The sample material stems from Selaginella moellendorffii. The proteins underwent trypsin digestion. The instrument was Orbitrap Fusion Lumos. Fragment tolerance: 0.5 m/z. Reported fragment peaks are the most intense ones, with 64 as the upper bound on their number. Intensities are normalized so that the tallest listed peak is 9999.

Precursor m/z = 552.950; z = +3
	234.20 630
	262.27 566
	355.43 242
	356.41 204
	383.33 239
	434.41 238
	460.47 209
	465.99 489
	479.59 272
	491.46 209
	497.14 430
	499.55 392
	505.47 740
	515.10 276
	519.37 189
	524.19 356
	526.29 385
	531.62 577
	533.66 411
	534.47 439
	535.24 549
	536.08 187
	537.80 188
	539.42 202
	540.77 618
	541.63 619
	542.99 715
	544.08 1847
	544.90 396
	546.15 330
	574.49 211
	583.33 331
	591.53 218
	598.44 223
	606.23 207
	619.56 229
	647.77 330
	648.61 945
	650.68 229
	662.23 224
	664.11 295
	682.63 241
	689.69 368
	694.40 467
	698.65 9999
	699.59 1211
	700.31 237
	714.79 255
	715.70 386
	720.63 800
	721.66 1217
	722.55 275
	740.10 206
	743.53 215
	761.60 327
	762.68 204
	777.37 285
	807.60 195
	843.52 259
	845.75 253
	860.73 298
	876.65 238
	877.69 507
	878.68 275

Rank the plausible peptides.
{"NFPSAHEILGDLTSR": "near certain"}

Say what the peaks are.
  761.60 y7+
  234.20 a2+
  698.65 y13++ or b13++
  762.68 y7+ M+1

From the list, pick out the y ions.
y7.